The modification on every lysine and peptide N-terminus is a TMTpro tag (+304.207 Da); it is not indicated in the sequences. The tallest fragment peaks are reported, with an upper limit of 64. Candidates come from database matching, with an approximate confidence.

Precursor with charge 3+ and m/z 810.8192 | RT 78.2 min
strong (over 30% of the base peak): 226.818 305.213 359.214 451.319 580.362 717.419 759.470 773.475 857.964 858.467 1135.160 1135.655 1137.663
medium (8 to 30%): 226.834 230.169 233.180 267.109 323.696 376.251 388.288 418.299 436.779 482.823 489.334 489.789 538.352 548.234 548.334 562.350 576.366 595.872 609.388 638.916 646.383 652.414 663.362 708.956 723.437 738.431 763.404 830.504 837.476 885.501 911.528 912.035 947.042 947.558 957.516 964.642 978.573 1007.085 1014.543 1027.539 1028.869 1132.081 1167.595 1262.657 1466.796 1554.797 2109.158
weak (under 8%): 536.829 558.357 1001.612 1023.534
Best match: LGGKPELLEFEASK
Conf.: 0.99
Modified residues: only the fixed ones | Molecular formula: C93[13C]21H187N19[15N]6O31 | Share of listed intensity explained: 31% | Bonds covered: 11 of 13 | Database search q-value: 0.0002 | Species: Bdellovibrio bacteriovorus | Precursor neutral mass: 2429.436 Da | Order taken from the database: G3-K4, P5-E6
Explained peaks:
305.213,whole tag
418.299,b1+
451.319,y1+
482.823,b4++
538.352,y2+
595.872,b6++
609.388,y3+
652.414,b7++
708.956,b8++
738.431,y4+
773.475,b9++
885.501,y5+
911.528,b11++
912.035,b11++ 13C
947.042,b12++
964.642,b4+
978.573,y12++
1007.085,y13++
1014.543,y6+
1466.796,y10+
Likely co-fragmented peptide: ALSFNSQDKDPTSFDFLHEK/4 at m/z 810.43, with b2+ 489.334, b3+ 576.366, y2+ 580.362, y3+ 717.419, b4+ 723.437, y4+ 830.504, b5+ 837.476, b8+ 1167.595

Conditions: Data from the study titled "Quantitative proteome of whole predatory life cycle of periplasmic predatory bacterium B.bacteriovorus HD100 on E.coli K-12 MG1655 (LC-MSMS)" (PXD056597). Sample organism: Bdellovibrio bacteriovorus HD100. Recorded for this sample: strain: HD100 and K-12 MG1655; material: cell pellet; genotype: wild type; medium: Ca/HEPES buffer. The sample was digested using trypsin. Spectra from Orbitrap Fusion Lumos.